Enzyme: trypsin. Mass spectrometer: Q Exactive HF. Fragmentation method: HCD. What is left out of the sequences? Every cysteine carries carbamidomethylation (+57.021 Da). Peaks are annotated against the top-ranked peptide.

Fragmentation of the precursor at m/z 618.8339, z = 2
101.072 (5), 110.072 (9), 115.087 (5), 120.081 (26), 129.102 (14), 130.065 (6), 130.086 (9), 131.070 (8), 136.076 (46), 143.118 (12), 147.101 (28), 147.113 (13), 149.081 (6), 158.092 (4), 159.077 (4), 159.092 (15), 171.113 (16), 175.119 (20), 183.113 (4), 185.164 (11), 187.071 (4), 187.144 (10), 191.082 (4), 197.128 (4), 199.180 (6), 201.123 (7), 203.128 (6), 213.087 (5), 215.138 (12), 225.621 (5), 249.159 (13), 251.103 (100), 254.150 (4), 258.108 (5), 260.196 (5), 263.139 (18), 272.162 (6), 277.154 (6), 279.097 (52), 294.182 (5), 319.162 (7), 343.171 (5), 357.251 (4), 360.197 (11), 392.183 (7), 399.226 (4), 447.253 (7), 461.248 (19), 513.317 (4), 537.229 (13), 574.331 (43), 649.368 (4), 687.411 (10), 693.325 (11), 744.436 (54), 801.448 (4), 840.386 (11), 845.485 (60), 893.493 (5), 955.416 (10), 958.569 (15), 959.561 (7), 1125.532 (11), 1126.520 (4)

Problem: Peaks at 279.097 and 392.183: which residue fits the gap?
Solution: The distance between the peaks is 113.086, which fits the residue mass of leucine or isoleucine (L/I), 113.084.

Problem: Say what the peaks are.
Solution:
175.119 → y1
360.197 → y4
461.248 → y5
574.331 → y6
687.411 → y7
744.436 → y8
845.485 → y9
958.569 → y10
279.097 → b2
392.183 → b3
158.092 → y1-NH3
343.171 → y4-NH3
251.103 → a2
143.118 → internal GI-CO
159.077 → internal TG
171.113 → internal GI
187.144 → internal LT-CO
197.128 → internal LT-H2O
215.138 → internal LT
249.159 → internal YL-CO
254.150 → internal LTG-H2O
272.162 → internal LTG
277.154 → internal YL
136.076 → Imm-Y

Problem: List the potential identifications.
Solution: DYLTGIITGGAR
ID confidence: almost certain, 99%
Alternatives: none found

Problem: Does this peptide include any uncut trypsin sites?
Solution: It has none.